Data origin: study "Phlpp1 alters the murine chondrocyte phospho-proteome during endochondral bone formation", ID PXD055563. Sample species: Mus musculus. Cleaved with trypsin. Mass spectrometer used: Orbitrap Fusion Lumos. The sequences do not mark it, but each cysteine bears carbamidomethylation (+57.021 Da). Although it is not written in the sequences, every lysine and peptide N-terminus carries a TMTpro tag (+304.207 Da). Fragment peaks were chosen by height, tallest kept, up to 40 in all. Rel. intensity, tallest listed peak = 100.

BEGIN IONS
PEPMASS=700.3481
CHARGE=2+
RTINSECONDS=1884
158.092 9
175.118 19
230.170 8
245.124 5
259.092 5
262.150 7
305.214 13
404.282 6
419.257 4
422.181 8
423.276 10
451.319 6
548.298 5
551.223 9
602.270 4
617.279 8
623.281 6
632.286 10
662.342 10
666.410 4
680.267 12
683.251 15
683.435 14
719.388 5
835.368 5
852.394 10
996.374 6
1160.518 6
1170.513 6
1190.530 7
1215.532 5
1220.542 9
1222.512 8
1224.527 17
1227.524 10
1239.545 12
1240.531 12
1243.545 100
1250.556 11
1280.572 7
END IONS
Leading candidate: NENFSNQSR
Reliability: 0.99
Modifications: only the fixed ones | Formula: C51[13C]7H91N17[15N]2O21 | Monoisotopic mass: 1398.6812 Da | Precursor error: +0.3 ppm | Bond coverage: 5 of 8 | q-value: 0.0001 | Protein's organism: Mus musculus | Neutral mass: 1398.682 Da
Identified fragments: y1-NH3+ 158.092, y1+ 175.118, y2-NH3+ 245.124, y2+ 262.150, intact tag 305.214, b1+ 419.257, b2+ 548.298, b3+ 662.342, y7-NH3+ 835.368, y7+ 852.394